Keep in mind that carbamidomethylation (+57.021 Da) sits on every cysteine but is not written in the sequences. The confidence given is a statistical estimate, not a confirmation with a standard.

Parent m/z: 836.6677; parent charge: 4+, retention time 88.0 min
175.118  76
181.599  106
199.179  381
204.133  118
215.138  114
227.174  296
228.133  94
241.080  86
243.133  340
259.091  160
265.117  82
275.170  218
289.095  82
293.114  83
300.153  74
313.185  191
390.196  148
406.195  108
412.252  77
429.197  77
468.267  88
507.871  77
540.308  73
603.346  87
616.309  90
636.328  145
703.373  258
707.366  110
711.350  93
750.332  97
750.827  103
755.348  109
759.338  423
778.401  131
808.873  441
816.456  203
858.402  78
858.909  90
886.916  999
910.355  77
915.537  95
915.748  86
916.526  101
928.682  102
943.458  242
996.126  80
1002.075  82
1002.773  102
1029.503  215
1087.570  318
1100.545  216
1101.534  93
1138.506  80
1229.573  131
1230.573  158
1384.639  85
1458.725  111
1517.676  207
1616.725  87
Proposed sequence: IAQVQYLVDGLEEIGVVCQQ[Deamidated]AGGHAAFVDAGK
Conf.: strong
Next best: IAQVQYLVDGLEEIGVVCQ[Deamidated]QAGGHAAFVDAGK, very weak
Modifications: deamidation on Q20; Monoisotopic mass: 3342.6554 Da; Precursor error: -4.1 ppm; Residues whose order the peaks leave open: I1-Q3, V8-G10, L11-E13, C18-Q19, G22-H24, F27-V28, G31-K32
Peak identities (top candidate): 204.133 [y2], 215.138 [internal-LE-CO], 228.133 [internal-QV], 241.080 [internal-EE-H2O], 243.133 [internal-LE], 259.091 [internal-EE], 275.170 [y3], 289.095 [internal-CQ], 300.153 [internal-GLE], 313.185 [b3], 390.196 [y4], 412.252 [b4], 429.197 [internal-GLEE], 540.308 [b5], 636.328 [y6], 703.373 [b6], 707.366 [y7], 750.332 [y15-H2O²⁺], 750.827 [y15-NH3²⁺], 759.338 [y15²⁺], 778.401 [y8], 808.873 [y16²⁺], 816.456 [b7], 858.402 [y17²⁺], 858.909 [y17²⁺ 13C], 886.916 [y18²⁺], 943.458 [y19²⁺], 1029.503 [y11], 1087.570 [b10], 1100.545 [y12], 1229.573 [y13], 1230.573 [y13 13C], 1458.725 [b13], 1517.676 [y15], 1616.725 [y16]

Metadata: Digestion was done with trypsin. Mass spectrometer Orbitrap Fusion Lumos, fragmentation HCD.